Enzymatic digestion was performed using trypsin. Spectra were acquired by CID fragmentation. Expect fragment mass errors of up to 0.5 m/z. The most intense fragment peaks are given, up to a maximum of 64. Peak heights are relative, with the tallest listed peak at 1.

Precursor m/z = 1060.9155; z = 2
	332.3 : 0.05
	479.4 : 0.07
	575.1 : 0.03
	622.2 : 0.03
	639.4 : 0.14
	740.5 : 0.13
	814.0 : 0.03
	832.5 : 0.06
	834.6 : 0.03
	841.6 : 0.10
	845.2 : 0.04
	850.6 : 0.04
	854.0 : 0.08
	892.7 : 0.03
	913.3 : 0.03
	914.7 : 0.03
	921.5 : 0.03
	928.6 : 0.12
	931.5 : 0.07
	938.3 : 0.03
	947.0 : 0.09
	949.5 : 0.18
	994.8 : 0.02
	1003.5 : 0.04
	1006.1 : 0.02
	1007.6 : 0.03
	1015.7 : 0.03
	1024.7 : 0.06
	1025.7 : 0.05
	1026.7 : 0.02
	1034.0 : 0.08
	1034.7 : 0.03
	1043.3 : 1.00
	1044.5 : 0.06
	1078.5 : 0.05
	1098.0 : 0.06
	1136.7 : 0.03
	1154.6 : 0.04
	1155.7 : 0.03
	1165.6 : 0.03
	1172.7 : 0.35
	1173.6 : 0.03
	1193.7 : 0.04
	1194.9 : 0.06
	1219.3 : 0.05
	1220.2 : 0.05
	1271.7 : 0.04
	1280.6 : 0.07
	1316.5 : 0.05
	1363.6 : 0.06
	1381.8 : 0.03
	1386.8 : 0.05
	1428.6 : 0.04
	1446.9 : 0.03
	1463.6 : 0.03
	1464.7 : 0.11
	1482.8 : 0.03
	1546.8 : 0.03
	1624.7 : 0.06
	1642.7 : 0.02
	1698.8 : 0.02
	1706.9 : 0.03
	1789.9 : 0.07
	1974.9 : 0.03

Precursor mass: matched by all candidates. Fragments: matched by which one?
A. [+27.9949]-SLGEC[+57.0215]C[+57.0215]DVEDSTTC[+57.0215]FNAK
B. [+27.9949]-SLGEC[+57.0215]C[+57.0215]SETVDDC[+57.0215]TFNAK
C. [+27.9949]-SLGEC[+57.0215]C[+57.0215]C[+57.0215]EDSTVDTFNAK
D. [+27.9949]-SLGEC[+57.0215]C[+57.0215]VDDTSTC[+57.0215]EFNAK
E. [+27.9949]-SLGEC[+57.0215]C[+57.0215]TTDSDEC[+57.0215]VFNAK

Option A. The b and y ion matches total 26 for A, 14 for B, 13 for C, 16 for D and 12 for E.

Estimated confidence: 0.85
Ions assigned: 332.3: y3; 479.4: y4; 639.4: y5; 740.5: y6; 832.5: b7-H2O; 841.6: y7; 854.0: y14++; 921.5: a8; 928.6: y8; 931.5: b8-H2O; 947.0: y16++; 949.5: b8; 1003.5: y17++; 1078.5: b9; 1154.6: y10-H2O; 1165.6: a10; 1172.7: y10; 1173.6: y10 isotope; 1193.7: b10; 1271.7: y11; 1280.6: b11; 1363.6: b12-H2O; 1381.8: b12; 1386.8: y12; 1464.7: b13-H2O; 1482.8: b13; 1546.8: y13; 1624.7: b14-H2O; 1642.7: b14; 1706.9: y14; 1789.9: b15; 1974.9: b17